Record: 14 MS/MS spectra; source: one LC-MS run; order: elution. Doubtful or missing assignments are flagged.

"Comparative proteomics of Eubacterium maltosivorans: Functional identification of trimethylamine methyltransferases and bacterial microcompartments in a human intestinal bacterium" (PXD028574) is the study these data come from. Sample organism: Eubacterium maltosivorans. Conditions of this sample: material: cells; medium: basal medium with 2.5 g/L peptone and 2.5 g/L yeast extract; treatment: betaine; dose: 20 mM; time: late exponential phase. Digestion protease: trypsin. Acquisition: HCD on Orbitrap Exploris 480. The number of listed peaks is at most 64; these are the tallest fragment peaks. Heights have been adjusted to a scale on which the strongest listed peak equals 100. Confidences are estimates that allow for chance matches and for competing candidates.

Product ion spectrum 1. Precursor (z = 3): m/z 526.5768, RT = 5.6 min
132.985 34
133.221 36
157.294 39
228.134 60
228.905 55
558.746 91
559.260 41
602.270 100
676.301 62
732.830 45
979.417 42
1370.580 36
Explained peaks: 979.42 is y9+, 558.75 is y10++ +H, 602.27 is y11++ +S, 732.83 is y13++ +NF, 228.13 is b2+ +LN
Peptide call: LNFSHGSHEEHAGR 90%
Explained intensity: 53%; Protein's organism: Eubacterium maltosivorans; Order not shown by the fragments: G6-R14

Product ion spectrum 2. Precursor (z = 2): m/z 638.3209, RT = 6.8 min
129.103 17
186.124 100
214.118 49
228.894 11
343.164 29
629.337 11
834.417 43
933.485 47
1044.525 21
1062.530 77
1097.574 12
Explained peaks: 834.42 is y7+, 933.49 is y8+ +V, 1062.53 is y9+ +E, 214.12 is b2+ +NV, 343.16 is b3+ +E, 129.10 is y1-H2O+, 1044.53 is y9-H2O+, 186.12 is a2+
Peptide call: NVEVSDEEVKK 90%
Explained intensity: 92%; Protein's organism: Eubacterium maltosivorans; Order not shown by the fragments: N1-V2, S5-K11

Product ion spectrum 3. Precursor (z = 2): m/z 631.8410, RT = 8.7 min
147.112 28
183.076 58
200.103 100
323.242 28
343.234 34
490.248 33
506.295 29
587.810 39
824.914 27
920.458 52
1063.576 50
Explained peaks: 147.11 is y1+ +K, 343.23 is y3+ +PV, 506.30 is y4+ +Y, 1063.58 is y10+, 200.10 is b2+ +AQ, 587.81 is y11-NH3++, 183.08 is b2-NH3+
Peptide call: AQGSDKGIYPVK 90%
Explained intensity: 71%; Protein's organism: Eubacterium maltosivorans; Order not shown by the fragments: A1-Q2, G3-I8, P10-V11

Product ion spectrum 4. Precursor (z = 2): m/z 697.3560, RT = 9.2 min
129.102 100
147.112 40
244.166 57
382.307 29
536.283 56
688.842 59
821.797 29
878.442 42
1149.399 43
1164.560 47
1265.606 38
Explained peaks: 147.11 is y1+ +K, 536.28 is y4+ +NQF, 878.44 is y7+ +DNI, 1164.56 is y10+ +TNA, 1265.61 is y11+ +T, 129.10 is y1-H2O+, 688.84 is precursor-NH3++
Peptide call: KTTNADNINQFK 90%
Explained intensity: 71%; Protein's organism: Eubacterium maltosivorans; Order not shown by the fragments: T3-A5, D6-I8, N9-F11

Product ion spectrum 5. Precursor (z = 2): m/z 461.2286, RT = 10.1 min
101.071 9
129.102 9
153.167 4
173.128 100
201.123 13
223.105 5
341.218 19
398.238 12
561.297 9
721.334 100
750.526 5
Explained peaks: 341.22 is y3+ +PPK, 398.24 is y4+ +G, 561.30 is y5+ +Y, 721.33 is y7+ +GC, 201.12 is b2+ +TV, 129.10 is y1-H2O+, 173.13 is a2+
Peptide call: TVGCYGPPK 99%
Explained intensity: 92%; Protein's organism: Eubacterium maltosivorans; Order not shown by the fragments: T1-V2, G3-C4, P7-K9

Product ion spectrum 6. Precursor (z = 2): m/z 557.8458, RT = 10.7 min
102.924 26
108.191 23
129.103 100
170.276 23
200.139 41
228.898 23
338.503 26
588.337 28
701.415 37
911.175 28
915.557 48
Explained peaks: 588.34 is y5+, 701.42 is y6+ +I, 915.56 is y8+ +TI, 200.14 is b2+ +AK, 129.10 is y1-H2O+
Peptide call: AKTIIVEVNK 90%
Explained intensity: 63%; Protein's organism: Eubacterium maltosivorans; Order not shown by the fragments: A1-K2, T3-I4, V6-K10

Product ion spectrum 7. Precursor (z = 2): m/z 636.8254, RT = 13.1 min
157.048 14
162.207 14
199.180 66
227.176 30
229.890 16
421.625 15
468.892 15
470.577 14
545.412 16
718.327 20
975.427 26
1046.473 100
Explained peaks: 718.33 is y6+, 975.43 is y8+ +EQ, 1046.47 is y9+ +A, 227.18 is b2+ +II, 199.18 is a2+
Peptide call: IIAEQEGLDER 90%
Explained intensity: 70%; Protein's organism: Eubacterium maltosivorans; Order not shown by the fragments: E4-Q5, E6-R11

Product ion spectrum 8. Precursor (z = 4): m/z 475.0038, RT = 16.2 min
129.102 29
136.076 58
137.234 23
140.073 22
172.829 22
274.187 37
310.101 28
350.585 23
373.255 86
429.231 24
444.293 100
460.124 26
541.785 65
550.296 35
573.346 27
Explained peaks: 274.19 is y2+ +VR, 373.26 is y3+ +V, 444.29 is y4+ +A, 541.79 is b9++, 136.08 is imm(Y)
Peptide call: IKDNHPTLYQNEAVVR 90%
Explained intensity: 57%; Protein's organism: Eubacterium maltosivorans; Order not shown by the fragments: I1-Y9, Q10-E12, V15-R16

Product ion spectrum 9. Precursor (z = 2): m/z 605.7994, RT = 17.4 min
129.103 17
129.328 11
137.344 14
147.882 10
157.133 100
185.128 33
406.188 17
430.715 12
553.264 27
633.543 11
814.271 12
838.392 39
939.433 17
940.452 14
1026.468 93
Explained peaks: 406.19 is y4+, 553.26 is y5+ +F, 838.39 is y8+ +GEV, 939.43 is y9+ +T, 1026.47 is y10+ +S, 185.13 is b2+ +AI, 129.10 is y1-H2O+, 157.13 is a2+
Peptide call: AISTGEVFGSDK 90%
Explained intensity: 80%; Protein's organism: Eubacterium maltosivorans; Order not shown by the fragments: A1-I2, G5-V7, G9-K12

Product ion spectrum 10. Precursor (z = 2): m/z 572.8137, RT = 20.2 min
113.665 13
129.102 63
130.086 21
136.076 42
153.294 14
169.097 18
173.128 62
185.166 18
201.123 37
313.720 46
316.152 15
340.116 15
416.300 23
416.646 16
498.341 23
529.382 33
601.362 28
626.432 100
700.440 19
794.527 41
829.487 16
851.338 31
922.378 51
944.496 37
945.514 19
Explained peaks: 601.36 is y6+, 700.44 is y7+ +V, 829.49 is y8+ +E, 944.50 is y9+ +D, 201.12 is b2+ +SL, 316.15 is b3+ +D, 129.10 is y1-H2O+, 130.09 is y1-NH3+, 173.13 is a2+
Peptide call: SLDEVAAIAQK 90%
Explained intensity: 37%; Protein's organism: Eubacterium maltosivorans; Order not shown by the fragments: S1-L2, A6-K11

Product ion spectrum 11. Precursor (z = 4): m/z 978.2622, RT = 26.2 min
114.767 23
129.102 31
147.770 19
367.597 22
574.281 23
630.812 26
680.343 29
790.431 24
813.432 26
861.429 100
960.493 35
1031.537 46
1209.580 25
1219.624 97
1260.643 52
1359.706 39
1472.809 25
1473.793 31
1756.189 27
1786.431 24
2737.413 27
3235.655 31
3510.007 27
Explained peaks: 861.43 is y9+, 960.49 is y10+ +V, 1031.54 is y11+ +A, 1219.62 is y25++, 813.43 is y25+++, 574.28 is b11++, 1260.64 is b12+ +I, 630.81 is b12++, 1359.71 is b13+ +V, 680.34 is b13++, 1472.81 is b14+ +L, 129.10 is y1-H2O+
Peptide call: VKEEEVTTSSGIVLPGSAQEKPQQGTVVAVGSGEIVDGK 60%

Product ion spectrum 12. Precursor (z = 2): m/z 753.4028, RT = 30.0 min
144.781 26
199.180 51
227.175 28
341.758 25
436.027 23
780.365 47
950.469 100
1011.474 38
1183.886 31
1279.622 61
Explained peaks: 780.37 is y6+, 950.47 is y8+ +GI, 1279.62 is y11+ +SEI, 227.18 is b2+ +IL, 199.18 is a2+
Peptide call: ILSEIGINFENTR 90%
Explained intensity: 67%; Protein's organism: Eubacterium maltosivorans; Order not shown by the fragments: S3-I5, G6-I7, N8-R13

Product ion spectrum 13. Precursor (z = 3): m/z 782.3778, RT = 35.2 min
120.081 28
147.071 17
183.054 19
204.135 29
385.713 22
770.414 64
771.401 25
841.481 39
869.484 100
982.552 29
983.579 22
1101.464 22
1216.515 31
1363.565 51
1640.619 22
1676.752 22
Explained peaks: 204.14 is y2+ +GK, 1101.46 is y9+, 1216.52 is y10+ +D, 1363.57 is y11+ +F, 770.41 is b7+, 385.71 is b7++, 869.48 is b8+ +V, 982.55 is b9+ +I, 120.08 is imm(F)
Peptide call: LGRLDTNVIFDDDYEFEVGK 90%
Explained intensity: 69%; Protein's organism: Eubacterium maltosivorans; Order not shown by the fragments: L1-N7, D12-V18, G19-K20

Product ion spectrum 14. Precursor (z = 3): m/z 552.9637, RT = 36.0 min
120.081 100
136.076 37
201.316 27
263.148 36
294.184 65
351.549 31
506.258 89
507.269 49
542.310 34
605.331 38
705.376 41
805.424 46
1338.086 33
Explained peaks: 294.18 is y2+ +FK, 506.26 is y4+ +PD, 605.33 is y5+ +V, 542.31 is b4+, 705.38 is b5+ +Y, 263.15 is b4-NH3++, 120.08 is imm(F), 136.08 is imm(Y)
Peptide call: KVWQYFTVVPDFK 90%
Explained intensity: 70%; Protein's organism: Eubacterium maltosivorans; Order not shown by the fragments: K1-Q4, F6-V8, P10-D11, F12-K13